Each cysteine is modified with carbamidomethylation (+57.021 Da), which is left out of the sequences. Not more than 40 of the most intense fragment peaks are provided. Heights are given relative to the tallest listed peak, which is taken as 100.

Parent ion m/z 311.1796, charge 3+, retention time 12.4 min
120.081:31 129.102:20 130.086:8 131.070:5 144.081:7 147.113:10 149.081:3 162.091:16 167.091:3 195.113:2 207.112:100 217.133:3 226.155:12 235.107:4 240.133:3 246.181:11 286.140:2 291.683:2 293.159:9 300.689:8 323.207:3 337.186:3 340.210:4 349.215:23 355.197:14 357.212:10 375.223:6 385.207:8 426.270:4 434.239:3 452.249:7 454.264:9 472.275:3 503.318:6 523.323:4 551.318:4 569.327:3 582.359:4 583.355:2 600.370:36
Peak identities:
| m/z | ion |
|---|---|
| 120.081 | imm. F |
| 129.102 | y1-H2O |
| 130.086 | y1-NH3 |
| 147.113 | y1 |
| 195.113 | int PP |
| 207.112 | a2 |
| 226.155 | int PK |
| 235.107 | b2 |
| 246.181 | y2 |
| 291.683 | y5-H2O^2+ |
| 300.689 | y5^2+ |
| 323.207 | int PPK |
| 337.186 | int PKE-H2O |
| 340.210 | y6-H2O^2+ |
| 349.215 | y6^2+ |
| 355.197 | int PKE |
| 357.212 | y3-H2O |
| 375.223 | y3 |
| 452.249 | int PPKE |
| 454.264 | int PKEV |
| 503.318 | y4 |
| 551.318 | int PPKEV |
| 582.359 | y5-H2O |
| 600.370 | y5 |
Candidates, best first:
1. SFPPKEVK (prob. 99%)
PTMs: none
Molecular formula: C44H70N10O12
Monoisotopic mass: 930.5175 Da
Precursor error: -0.5 ppm
Share of listed intensity explained: 81%
Bond coverage: 6 of 7

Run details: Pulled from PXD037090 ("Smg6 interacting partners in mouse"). The specimen is from Mus musculus. The sample: material: testis lysate; treatment: immunoprecipitation with anti-SMG7. Enzyme: trypsin. Instrument: LTQ Orbitrap Elite (fragmentation by HCD).